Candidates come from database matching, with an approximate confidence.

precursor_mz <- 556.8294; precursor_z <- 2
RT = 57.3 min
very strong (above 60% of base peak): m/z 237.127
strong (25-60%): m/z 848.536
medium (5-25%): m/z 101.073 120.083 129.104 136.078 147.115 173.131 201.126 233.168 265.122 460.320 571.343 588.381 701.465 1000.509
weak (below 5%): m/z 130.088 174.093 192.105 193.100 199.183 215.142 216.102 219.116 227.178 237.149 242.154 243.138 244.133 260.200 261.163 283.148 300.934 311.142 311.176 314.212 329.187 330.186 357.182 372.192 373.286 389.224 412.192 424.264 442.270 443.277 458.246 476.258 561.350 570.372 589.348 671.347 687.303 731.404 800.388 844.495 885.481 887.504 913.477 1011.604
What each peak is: 237.127 a2; 848.536 y7; 265.122 b2; 701.465 y6; 136.078 imm(Y); 173.131 int. SL-28; 588.381 y5; 120.083 imm(F); 201.126 int. SL; 460.320 y4; 233.168 int. FI-28; 101.073 imm(Q); 147.115 y1; 129.104 y1-18; 199.183 int. LL-28; 412.192 b3; 260.200 y2; 476.258 int. FIQS; 329.187 int. IQS; 283.148 int. YF-28; 373.286 y3; 389.224 int. FIQ; 261.163 int. FI; 227.178 int. LL; 314.212 int. SLL; 442.270 int. IQSL; 130.088 y1-17; 311.176 int. IQS-18; 570.372 y5-18; 1011.604 y8; 242.154 int. IQ; 216.102 int. QS; 311.142 int. YF
Proposed sequence: TYFIQSLLK
Match confidence: 99%
Next best: -
Mods: none
Elemental formula: C54H85N11O14
Calculated monoisotopic mass: 1111.6277 Da
Precursor error: +14.8 ppm
Share of listed intensity explained: 82%
Cleavages seen: 8 of 8
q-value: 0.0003
Measured neutral mass: 1111.644 Da

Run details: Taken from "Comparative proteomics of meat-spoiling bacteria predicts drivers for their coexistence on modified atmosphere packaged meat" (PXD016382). Sample details: material: bacterial cells; medium: meat simulation medium; time: exponential growth phase. The digesting enzyme was trypsin. MS/MS on Q Exactive HF-X, fragmentation by HCD.